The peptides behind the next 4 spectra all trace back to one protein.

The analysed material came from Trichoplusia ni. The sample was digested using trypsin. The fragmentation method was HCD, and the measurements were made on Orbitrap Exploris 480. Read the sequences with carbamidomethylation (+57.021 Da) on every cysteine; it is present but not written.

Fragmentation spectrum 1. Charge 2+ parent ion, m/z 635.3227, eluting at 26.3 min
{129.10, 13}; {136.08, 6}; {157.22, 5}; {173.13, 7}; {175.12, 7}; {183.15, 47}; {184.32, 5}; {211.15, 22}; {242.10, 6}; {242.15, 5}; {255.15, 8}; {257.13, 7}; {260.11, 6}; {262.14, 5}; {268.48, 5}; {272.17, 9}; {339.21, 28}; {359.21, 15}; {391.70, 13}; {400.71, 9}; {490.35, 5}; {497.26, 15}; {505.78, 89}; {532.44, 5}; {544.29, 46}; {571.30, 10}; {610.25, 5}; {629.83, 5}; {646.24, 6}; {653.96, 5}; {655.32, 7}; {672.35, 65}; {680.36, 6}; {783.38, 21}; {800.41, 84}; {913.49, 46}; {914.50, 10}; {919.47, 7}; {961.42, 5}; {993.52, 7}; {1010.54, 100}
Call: AGMPLQQGQSPR, probability 99%
Annotation: 175.12 [y1+], 183.15 [int. PL-CO], 211.15 [int. PL], 242.10 [b3-H2O+], 242.15 [int. LQ], 255.15 [y2-NH3+], 257.13 [int. QQ], 260.11 [b3+], 272.17 [y2+], 339.21 [int. PLQ], 359.21 [y3+], 391.70 [y7-H2O++], 400.71 [y7++], 497.26 [y9-NH3++], 505.78 [y9++], 544.29 [y5+], 571.30 [y10++], 655.32 [y6-NH3+], 672.35 [y6+], 783.38 [b8+], 800.41 [y7+], 913.49 [y8+], 993.52 [y9-NH3+], 1010.54 [y9+]

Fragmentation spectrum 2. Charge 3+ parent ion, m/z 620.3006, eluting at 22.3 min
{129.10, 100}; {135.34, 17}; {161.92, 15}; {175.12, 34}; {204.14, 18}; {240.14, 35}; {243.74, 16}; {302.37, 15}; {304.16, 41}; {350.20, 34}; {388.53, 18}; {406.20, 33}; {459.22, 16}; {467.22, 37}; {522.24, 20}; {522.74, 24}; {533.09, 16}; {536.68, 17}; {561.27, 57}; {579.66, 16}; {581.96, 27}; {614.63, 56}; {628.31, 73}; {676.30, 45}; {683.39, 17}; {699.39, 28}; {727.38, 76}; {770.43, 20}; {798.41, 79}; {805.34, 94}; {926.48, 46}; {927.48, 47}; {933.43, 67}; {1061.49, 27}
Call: DLRENVAQKEDQEER, probability 99%
Annotation: 175.12 [y1+], 304.16 [y2+], 467.22 [y7++], 522.24 [y8-H2O++], 522.74 [y8-NH3++], 561.27 [y4+], 581.96 [y14+++], 614.63 [prec-NH3+++], 628.31 [b5+], 676.30 [y5+], 699.39 [a6+], 727.38 [b6+], 770.43 [a7+], 798.41 [b7+], 805.34 [y6+], 926.48 [b8+], 927.48 [b8+ isotope], 933.43 [y7+], 1061.49 [y8+]

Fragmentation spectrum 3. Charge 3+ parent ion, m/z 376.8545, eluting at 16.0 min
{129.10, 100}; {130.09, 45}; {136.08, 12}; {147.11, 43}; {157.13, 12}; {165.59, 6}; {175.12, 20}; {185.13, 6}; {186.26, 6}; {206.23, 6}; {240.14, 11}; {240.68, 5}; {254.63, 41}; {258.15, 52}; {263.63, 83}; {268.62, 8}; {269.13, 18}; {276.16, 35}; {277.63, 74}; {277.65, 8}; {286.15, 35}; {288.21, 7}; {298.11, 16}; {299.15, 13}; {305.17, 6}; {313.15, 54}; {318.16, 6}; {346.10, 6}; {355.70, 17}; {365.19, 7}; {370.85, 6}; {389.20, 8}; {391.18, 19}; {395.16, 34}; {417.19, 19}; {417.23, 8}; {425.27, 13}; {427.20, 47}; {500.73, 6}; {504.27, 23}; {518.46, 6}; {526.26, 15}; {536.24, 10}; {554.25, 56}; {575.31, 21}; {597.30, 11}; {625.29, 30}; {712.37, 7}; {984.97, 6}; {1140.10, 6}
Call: ERMHALDEK, probability 99%
Annotation: 129.10 [y1-H2O+], 130.09 [y1-NH3+], 147.11 [y1+], 157.13 [int. AL-CO], 185.13 [int. AL], 258.15 [y2-H2O+], 268.62 [b4-H2O++], 269.13 [b2-NH3+], 276.16 [y2+], 277.63 [b4++], 286.15 [b2+], 313.15 [b5++], 370.85 [prec-H2O+++], 389.20 [a3+], 391.18 [y3+], 417.19 [b3+], 427.20 [b7++], 504.27 [y4+], 526.26 [a4+], 536.24 [b4-H2O+], 554.25 [b4+], 575.31 [y5+], 597.30 [a5+], 625.29 [b5+]

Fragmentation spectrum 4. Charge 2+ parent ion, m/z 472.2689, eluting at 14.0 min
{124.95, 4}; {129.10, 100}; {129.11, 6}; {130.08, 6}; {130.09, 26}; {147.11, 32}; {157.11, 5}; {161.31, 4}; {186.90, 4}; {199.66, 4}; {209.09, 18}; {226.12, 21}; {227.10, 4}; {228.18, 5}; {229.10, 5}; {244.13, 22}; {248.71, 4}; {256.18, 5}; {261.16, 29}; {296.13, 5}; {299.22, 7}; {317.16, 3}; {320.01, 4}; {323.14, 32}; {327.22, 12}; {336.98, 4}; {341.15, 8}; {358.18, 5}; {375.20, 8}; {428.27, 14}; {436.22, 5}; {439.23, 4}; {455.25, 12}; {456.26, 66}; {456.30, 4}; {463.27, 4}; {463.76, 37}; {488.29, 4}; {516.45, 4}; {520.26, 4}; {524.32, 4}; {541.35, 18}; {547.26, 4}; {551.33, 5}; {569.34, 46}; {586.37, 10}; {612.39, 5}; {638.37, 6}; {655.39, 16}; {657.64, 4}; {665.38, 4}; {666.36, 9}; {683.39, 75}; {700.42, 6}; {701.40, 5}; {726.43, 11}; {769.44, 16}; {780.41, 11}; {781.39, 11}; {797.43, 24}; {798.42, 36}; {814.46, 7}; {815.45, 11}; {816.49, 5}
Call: RVAELNNK, probability 99%
Annotation: 129.10 [y1-H2O+], 130.09 [y1-NH3+], 147.11 [y1+], 228.18 [a2+], 229.10 [int. NN], 244.13 [y2-NH3+], 256.18 [b2+], 261.16 [y2+], 299.22 [a3+], 327.22 [b3+], 358.18 [y3-NH3+], 375.20 [y3+], 428.27 [a4+], 439.23 [b4-NH3+], 456.26 [b4+], 463.27 [prec-H2O++], 463.76 [prec-NH3++], 488.29 [y4+], 541.35 [a5+], 551.33 [b5-H2O+], 569.34 [b5+], 655.39 [a6+], 665.38 [b6-H2O+], 666.36 [b6-NH3+], 683.39 [b6+], 769.44 [a7+], 780.41 [b7-NH3+], 797.43 [b7+]

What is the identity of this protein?
Liprin-alpha-1 isoform X1 (LOC113500255, A0A7E5W8E7).

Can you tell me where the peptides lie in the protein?
RVAELNNK (265-272), DLRENVAQKEDQEER (300-314), ERMHALDEK (463-471), AGMPLQQGQSPR (815-826).

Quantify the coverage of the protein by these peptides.
The peptides cover 44 of the 1151 residues, i.e. 4%.